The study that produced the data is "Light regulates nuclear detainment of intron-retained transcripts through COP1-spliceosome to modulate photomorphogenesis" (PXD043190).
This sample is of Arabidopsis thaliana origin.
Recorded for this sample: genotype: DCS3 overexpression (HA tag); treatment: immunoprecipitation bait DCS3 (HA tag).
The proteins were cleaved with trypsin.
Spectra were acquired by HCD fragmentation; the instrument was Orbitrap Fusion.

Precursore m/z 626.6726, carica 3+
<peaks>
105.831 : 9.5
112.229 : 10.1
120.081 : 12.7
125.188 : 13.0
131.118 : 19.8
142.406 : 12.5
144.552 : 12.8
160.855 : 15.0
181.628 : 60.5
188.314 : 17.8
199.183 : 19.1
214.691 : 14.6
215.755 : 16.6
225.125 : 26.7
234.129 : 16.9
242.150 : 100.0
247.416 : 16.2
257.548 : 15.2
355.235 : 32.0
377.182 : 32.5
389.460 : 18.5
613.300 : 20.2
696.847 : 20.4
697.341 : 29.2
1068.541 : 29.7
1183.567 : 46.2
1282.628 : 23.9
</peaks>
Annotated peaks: 377.182 -> y3 +SRD, 613.300 -> y5 +HV, 1068.541 -> y9, 1183.567 -> y10 +D, 1282.628 -> y11 +V, 242.150 -> b2 +LQ, 355.235 -> b3 +L, 696.847 -> y12-H2O++, 697.341 -> y12-NH3++, 225.125 -> b2-NH3
Match: LQLLQVDIDNLHVSRD [0.90]
Modified residues: none
Precursor mass error: -2.5 ppm
Share of listed intensity explained: 55%
Bonds covered: 7 of 15
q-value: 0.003
Residues the ladder does not order: L1-Q2, L4-Q5, I8-L11, H12-V13, S14-D16